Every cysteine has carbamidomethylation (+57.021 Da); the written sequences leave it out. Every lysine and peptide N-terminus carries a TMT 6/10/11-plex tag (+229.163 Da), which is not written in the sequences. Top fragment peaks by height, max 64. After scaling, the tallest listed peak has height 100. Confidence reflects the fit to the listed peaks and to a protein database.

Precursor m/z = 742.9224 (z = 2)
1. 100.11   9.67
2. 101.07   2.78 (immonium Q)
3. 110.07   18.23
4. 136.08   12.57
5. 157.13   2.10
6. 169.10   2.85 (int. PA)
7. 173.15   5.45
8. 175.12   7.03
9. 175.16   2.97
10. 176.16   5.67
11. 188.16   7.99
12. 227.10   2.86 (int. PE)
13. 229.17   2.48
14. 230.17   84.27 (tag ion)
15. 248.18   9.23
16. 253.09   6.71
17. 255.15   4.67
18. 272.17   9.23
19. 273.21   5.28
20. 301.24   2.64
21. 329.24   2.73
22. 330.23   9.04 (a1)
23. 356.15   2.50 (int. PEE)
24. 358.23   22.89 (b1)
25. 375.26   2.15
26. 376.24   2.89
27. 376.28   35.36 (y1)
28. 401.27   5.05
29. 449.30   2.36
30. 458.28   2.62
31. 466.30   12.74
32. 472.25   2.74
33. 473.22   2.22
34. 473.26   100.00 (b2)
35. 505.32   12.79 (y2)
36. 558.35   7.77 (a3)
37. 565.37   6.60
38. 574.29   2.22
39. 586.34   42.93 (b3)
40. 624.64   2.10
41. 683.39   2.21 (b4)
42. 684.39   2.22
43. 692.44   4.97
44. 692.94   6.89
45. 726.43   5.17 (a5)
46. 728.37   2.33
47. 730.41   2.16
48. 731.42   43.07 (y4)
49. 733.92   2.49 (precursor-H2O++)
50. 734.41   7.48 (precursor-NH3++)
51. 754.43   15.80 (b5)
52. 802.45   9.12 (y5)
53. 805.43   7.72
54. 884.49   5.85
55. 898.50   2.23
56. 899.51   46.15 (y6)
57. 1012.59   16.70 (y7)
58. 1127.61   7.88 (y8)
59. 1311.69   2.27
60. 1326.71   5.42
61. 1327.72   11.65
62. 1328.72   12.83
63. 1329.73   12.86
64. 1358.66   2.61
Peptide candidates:
- QDLPAPEEK - 99%
Molecular formula: C60[13C]8H111N13[15N]2O21
Theoretical neutral mass: 1483.8288 Da
Precursor error: +1.0 ppm
Explained intensity: 67%
Protein: Heat shock protein 4b (HSPA4, A0A669EYP9)
Location: 225-233
Residues the ladder does not order: P6-E7

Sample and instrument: The sample analysed here came from Oreochromis niloticus niloticus. Experimental condition: fraction: 5. Enzyme used for proteolysis: trypsin. Recorded with HCD fragmentation (instrument: Q Exactive).